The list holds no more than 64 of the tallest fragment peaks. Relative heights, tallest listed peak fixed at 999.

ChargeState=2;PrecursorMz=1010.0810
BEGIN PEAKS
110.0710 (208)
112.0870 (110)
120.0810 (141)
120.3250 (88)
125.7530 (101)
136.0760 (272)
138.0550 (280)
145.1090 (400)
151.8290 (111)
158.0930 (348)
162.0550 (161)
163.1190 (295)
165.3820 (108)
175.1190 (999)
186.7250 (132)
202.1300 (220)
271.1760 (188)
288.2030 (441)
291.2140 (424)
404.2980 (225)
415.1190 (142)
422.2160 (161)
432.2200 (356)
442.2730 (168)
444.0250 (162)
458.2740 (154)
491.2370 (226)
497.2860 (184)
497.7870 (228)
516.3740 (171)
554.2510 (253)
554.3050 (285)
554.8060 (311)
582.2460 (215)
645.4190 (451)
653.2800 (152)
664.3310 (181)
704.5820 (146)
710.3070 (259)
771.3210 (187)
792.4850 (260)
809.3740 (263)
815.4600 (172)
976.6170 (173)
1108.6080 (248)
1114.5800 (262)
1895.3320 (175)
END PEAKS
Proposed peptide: [iTRAQ4plex]-VK[iTRAQ4plex]EFLANNPSLTEIR (99%)
Theoretical neutral mass: 2018.1404 Da
Intensity explained: 35%
Backbone bonds with an ion: 7 of 14
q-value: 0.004
Source protein: Dynein axonemal heavy chain 8 (Dnah8, Q91XQ0)
Taxon: Mus musculus
Observed mass: 2018.147 Da
Order not shown by the fragments: V1-K2, A6-N8, P9-E13
Peak assignments:
BEGIN PEAKS
110.0710 (208) [?]
112.0870 (110) [imm. R-NH3]
120.0810 (141) [imm. F]
120.3250 (88) [?]
125.7530 (101) [?]
136.0760 (272) [?]
138.0550 (280) [?]
145.1090 (400) [whole tag]
151.8290 (111) [?]
158.0930 (348) [y1-NH3]
162.0550 (161) [?]
163.1190 (295) [?]
165.3820 (108) [?]
175.1190 (999) [y1]
186.7250 (132) [?]
202.1300 (220) [?]
271.1760 (188) [y2-NH3]
288.2030 (441) [y2]
291.2140 (424) [?]
404.2980 (225) [?]
415.1190 (142) [?]
422.2160 (161) [?]
432.2200 (356) [?]
442.2730 (168) [?]
444.0250 (162) [?]
458.2740 (154) [?]
491.2370 (226) [?]
497.2860 (184) [?]
497.7870 (228) [?]
516.3740 (171) [b2]
554.2510 (253) [?]
554.3050 (285) [?]
554.8060 (311) [?]
582.2460 (215) [?]
645.4190 (451) [b3]
653.2800 (152) [?]
664.3310 (181) [?]
704.5820 (146) [?]
710.3070 (259) [?]
771.3210 (187) [?]
792.4850 (260) [b4]
809.3740 (263) [?]
815.4600 (172) [y7]
976.6170 (173) [?]
1108.6080 (248) [?]
1114.5800 (262) [y10]
1895.3320 (175) [?]
END PEAKS

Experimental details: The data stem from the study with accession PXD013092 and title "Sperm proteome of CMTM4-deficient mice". The sample is from Mus musculus. Recorded for this sample: material: sperm; itraq mix: Cmtm4 knockout and wild type. The proteins had been digested by trypsin. Measured on Q Exactive.